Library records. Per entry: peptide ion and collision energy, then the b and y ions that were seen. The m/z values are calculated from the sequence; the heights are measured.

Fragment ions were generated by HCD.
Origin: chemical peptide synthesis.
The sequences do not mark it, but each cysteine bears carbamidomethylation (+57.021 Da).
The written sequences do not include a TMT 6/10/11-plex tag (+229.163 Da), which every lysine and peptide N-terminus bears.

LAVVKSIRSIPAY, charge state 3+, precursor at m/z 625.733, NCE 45
414.29 [1000] = b2; 343.25 [890] = b1; 513.36 [830] = b3; 485.35 [730] = b5^2; 528.86 [650] = b6^2; 350.17 [530] = y3; 253.12 [330] = y2; 585.40 [320] = b7^2
612.43 [280] = b4; 182.08 [230] = y1; 663.46 [90] = b8^2; 706.39 [70] = y6; 906.50 [70] = y8; 766.97 [60] = y12^2; 819.47 [50] = y7; 681.92 [40] = y10^2
632.38 [30] = y9^2; 706.97 [30] = b9^2; 1169.80 [30] = b7; 1263.76 [30] = y9; 1362.83 [30] = y10; 731.45 [20] = y11^2

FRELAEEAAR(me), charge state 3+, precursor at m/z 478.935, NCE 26
460.25 [1000] = y4; 189.13 [610] = y1; 623.84 [590] = b9^2; 331.21 [460] = y3; 488.28 [460] = b6^2; 552.80 [430] = b7^2; 588.32 [430] = b8^2; 331.69 [390] = b3^2
589.29 [380] = y5; 267.17 [270] = b2^2; 660.33 [260] = y6; 423.76 [150] = b5^2; 388.24 [140] = b4^2; 773.42 [130] = y7; 260.17 [80] = y2; 330.67 [50] = y6^2
902.46 [50] = y8; 295.15 [30] = y5^2; 377.24 [30] = b1

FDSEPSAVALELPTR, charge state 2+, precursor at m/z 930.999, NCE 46
492.27 [1000] = b2; 708.34 [820] = b4; 175.12 [580] = y1; 486.30 [490] = y4; 963.46 [400] = b7; 373.22 [360] = y3; 579.30 [330] = b3; 377.24 [270] = b1
892.42 [220] = b6; 1153.66 [210] = y11; 1062.53 [120] = b8; 1133.57 [90] = b9; 799.47 [80] = y7; 1369.73 [80] = y13; 805.39 [60] = b5; 276.17 [50] = y2
615.35 [40] = y5; 728.43 [40] = y6; 969.57 [40] = y9; 898.54 [30] = y8; 1056.60 [20] = y10; 1246.65 [20] = b10; 1282.70 [10] = y12

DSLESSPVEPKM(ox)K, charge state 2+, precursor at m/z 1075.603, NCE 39
674.36 [1000] = b4; 848.42 [702] = b6; 345.20 [684] = b1; 761.39 [684] = b5; 432.23 [649] = b2; 545.31 [597] = b3; 1173.58 [526] = b9; 376.28 [368] = y1
977.62 [298] = y4; 1044.54 [246] = b8; 814.45 [140] = b11^2; 945.47 [88] = b7; 651.90 [70] = y7^2; 1302.79 [70] = y7; 523.31 [53] = y2; 695.41 [53] = y8^2
1106.66 [53] = y5; 738.93 [35] = y9^2

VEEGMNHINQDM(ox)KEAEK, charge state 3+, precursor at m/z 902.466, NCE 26
889.43 [1000] = b6; 376.28 [734] = y1; 1026.49 [681] = b7; 458.28 [521] = b2; 576.36 [489] = y3; 329.24 [479] = b1; 587.32 [479] = b3; 605.35 [479] = y6^2
513.75 [447] = b7^2; 775.39 [404] = b5; 1496.70 [383] = b11; 1139.57 [351] = b8; 705.40 [340] = y4; 644.35 [245] = b4; 531.83 [223] = y5^2; 505.32 [213] = y2
783.91 [181] = y9^2; 1253.61 [181] = b9; 627.31 [138] = b9^2; 1062.66 [138] = y5; 748.85 [117] = b11^2; 1165.56 [106] = b16^2; 570.29 [96] = b8^2; 840.46 [96] = y10^2
1060.04 [85] = y14^2; 1124.56 [85] = y15^2; 1189.08 [85] = y16^2; 1381.67 [85] = b10; 691.34 [74] = b10^2; 1065.52 [64] = b14^2; 1209.69 [64] = y6; 1566.82 [64] = y9
908.98 [53] = y11^2; 662.86 [43] = y7^2; 726.89 [43] = y8^2; 1031.53 [43] = y13^2

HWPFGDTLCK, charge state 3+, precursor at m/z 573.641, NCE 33
536.31 [1000] = y2; 376.28 [610] = y1; 553.31 [530] = b2; 367.23 [460] = b1; 485.24 [390] = b6^2; 649.39 [240] = y3; 325.68 [200] = b3^2; 535.77 [200] = b7^2
399.22 [130] = b4^2; 922.49 [120] = y6; 268.66 [110] = y2^2; 277.16 [110] = b2^2; 750.44 [90] = y4; 427.73 [70] = b5^2; 583.81 [70] = y8^2; 325.20 [60] = y3^2
969.48 [60] = b6; 797.43 [40] = b4; 1070.53 [40] = b7; 854.45 [30] = b5; 865.47 [30] = y5; 1069.55 [30] = y7; 592.31 [20] = b8^2; 1183.61 [10] = b8

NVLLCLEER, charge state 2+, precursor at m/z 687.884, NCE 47
344.21 [1000] = b1; 443.28 [980] = b2; 175.12 [960] = y1; 556.37 [920] = b3; 304.16 [570] = y2; 669.45 [410] = b4; 829.48 [110] = b5; 546.29 [70] = y4
819.40 [70] = y6; 706.32 [60] = y5; 433.20 [50] = y3; 932.49 [50] = y7; 1031.56 [40] = y8

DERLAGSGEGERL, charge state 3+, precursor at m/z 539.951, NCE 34
345.20 [1000] = b1; 637.33 [778] = y12^2; 572.81 [556] = y11^2; 315.67 [333] = b3^2; 665.83 [333] = b11^2; 288.20 [222] = y2; 474.27 [222] = y4; 601.30 [222] = b10^2
508.27 [111] = b8^2; 804.38 [111] = y8; 875.42 [111] = y9

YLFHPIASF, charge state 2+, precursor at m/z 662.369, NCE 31
790.44 [1000] = b4; 653.39 [750] = b3; 395.73 [690] = b4^2; 500.79 [410] = b6^2; 536.31 [390] = b7^2; 534.29 [220] = y5; 444.25 [190] = b5^2; 506.32 [130] = b2
579.83 [90] = b8^2; 166.09 [40] = y1; 393.23 [40] = b1; 253.12 [30] = y2; 324.16 [30] = y3; 671.35 [10] = y6; 1000.58 [10] = b6

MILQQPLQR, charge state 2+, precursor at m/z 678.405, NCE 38
361.21 [1000] = b1; 843.50 [940] = b5; 474.29 [810] = b2; 587.38 [780] = b3; 175.12 [730] = y1; 715.44 [730] = b4; 882.52 [510] = y7; 513.31 [440] = y4
995.60 [420] = y8; 769.43 [300] = y6; 641.37 [170] = y5; 303.18 [100] = y2; 1181.69 [80] = b8; 1053.63 [70] = b7

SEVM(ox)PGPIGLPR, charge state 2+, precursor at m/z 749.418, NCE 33
446.24 [1000] = b2; 806.49 [960] = y8; 545.31 [730] = b3; 692.35 [630] = b4; 272.17 [440] = y2; 317.20 [400] = b1; 175.12 [320] = y1; 442.28 [190] = y4
846.42 [140] = b6; 709.44 [130] = y7; 652.41 [120] = y6; 953.52 [110] = y9; 1052.59 [90] = y10; 1113.58 [80] = b9; 385.26 [70] = y3; 1226.67 [70] = b10
1181.63 [50] = y11; 591.32 [40] = y11^2; 1056.56 [40] = b8; 403.75 [30] = y8^2